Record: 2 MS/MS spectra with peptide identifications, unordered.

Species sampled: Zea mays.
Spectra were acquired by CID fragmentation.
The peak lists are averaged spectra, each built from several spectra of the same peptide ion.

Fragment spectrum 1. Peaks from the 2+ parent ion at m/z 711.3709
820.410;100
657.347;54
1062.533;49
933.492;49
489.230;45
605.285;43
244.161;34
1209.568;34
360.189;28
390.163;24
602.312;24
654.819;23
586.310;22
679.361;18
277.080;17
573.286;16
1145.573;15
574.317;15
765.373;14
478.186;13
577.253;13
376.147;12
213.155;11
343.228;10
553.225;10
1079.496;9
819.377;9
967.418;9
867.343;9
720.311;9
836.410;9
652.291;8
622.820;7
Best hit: IVM[+15.9949]ELYANEVPK
Conf.: 0.99
Modified residues: oxidation on M3
Labelled peaks:
- y7, 820.410
- y6, 657.347
- y9, 1062.533
- y8, 933.492
- b4, 489.230
- y10(2+), 605.285
- y2, 244.161
- y10, 1209.568
- b3, 360.189
- internal-M[+15.9949]EL, 390.163
- b5, 602.312
- y11(2+), 654.819
- y5, 586.310
- prec-CH4SO(2+), 679.361
- internal-M[+15.9949]E, 277.080
- y10-CH4SO(2+), 573.286
- y10-CH4SO, 1145.573
- a5, 574.317
- b6, 765.373
- internal-YANE, 478.186
- internal-VM[+15.9949]E, 376.147
- b2, 213.155
- y3, 343.228
- internal-M[+15.9949]ELY, 553.225
- b9, 1079.496
- b7, 836.410
- y11-CH4SO(2+), 622.820

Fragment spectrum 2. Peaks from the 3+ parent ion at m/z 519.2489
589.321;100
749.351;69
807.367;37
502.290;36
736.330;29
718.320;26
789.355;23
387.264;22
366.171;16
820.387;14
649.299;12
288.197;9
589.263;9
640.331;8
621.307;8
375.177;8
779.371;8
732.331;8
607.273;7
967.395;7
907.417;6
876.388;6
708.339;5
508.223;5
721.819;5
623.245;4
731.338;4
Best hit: LDHPWSAC[+57.0215]SDVLR
Conf.: 0.99
Modified residues: carbamidomethylation on C8
Labelled peaks:
- y5, 589.321
- y6, 749.351
- b7, 807.367
- y4, 502.290
- b6, 736.330
- b6-H2O, 718.320
- b7-H2O, 789.355
- y3, 387.264
- b3, 366.171
- y7, 820.387
- b5, 649.299
- y2, 288.197
- a5, 621.307
- y6(2+), 375.177
- a7, 779.371
- b8, 967.395
- y8, 907.417
- a6, 708.339
- internal-HPWS, 508.223
- y12(2+), 721.819
- y6-H2O, 731.338